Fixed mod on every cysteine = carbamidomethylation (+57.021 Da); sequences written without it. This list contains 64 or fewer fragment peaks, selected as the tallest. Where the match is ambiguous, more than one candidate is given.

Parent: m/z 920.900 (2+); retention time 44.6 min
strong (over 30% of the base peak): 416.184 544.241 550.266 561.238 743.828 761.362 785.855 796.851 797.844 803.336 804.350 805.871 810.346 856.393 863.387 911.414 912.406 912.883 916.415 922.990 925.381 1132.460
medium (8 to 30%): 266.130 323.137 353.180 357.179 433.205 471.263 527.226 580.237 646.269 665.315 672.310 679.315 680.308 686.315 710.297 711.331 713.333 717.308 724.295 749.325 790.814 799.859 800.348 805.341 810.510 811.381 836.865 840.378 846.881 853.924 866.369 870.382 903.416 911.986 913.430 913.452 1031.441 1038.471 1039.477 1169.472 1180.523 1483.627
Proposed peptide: DDKGQQMIDMECGSVK
Probability correct: 99%
Backbone bonds with an ion: 9 of 15
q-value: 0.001
Termini: one end was not made by the enzyme
Order not fixed by the main ion series: K3-G4, Q6-M7, C12-K16
Fragment assignments: b4+ at 416.184; b5+ at 544.241; y5+ at 550.266; b11++ at 646.269; y6+ at 679.315; y14-H2O++ at 796.851; b7+ at 803.336; y14++ at 805.871; y7+ at 810.346; y15++ at 863.387; b8+ at 916.415; y8+ at 925.381; b9+ at 1031.441; y9+ at 1038.471; y9+ isotope at 1039.477

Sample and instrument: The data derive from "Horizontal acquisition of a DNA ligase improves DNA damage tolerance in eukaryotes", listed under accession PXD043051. Sample organism: Adineta vaga. Recorded for this sample: material: whole animal soluble protein extract. Cleavage enzyme: trypsin. Spectrometer: timsTOF Pro.